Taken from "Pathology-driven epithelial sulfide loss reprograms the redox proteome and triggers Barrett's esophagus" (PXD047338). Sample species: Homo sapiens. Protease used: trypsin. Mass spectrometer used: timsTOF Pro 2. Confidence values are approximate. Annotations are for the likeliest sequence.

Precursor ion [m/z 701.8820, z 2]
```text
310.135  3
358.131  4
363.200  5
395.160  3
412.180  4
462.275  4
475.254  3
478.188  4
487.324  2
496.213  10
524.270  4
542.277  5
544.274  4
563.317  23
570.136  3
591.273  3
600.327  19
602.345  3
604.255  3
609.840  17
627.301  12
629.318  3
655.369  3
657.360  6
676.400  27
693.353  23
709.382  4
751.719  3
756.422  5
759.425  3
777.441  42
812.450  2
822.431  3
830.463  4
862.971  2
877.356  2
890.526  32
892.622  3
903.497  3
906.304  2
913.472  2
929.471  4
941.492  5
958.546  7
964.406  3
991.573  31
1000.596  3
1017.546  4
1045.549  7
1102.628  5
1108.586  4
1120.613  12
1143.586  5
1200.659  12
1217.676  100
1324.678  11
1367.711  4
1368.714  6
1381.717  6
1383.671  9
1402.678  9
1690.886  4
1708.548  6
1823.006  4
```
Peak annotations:
363.200  y(3) +TSR
462.275  y(4) +V
563.317  y(5) +T
676.400  y(6) +I
777.441  y(7) +T
890.526  y(8) +L
991.573  y(9) +T
1120.613  y(10) +E
1217.676  y(11) +P
412.180  b(4)
941.492  b(9)
759.425  y(7)-H2O
1102.628  y(10)-H2O
1200.659  y(11)-NH3
600.327  y(11)-H2O^2
657.360  y(12)-H2O^2
395.160  b(4)-NH3
496.213  b(5)-NH3
822.431  b(8)-H2O
542.277  int PETLT
655.369  int PETLTI
Possible peptides:
1) ANPETLTITVTSR (prob. 0.99)
PTMs: none
Elemental formula: C59H103N17O22
Monoisotopic mass: 1401.7464 Da
Mass error: +2.2 ppm
Matched intensity: 62%
Backbone bonds with an ion: 9 of 12
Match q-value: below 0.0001
Taxon: Homo sapiens
Measured neutral mass: 1401.749 Da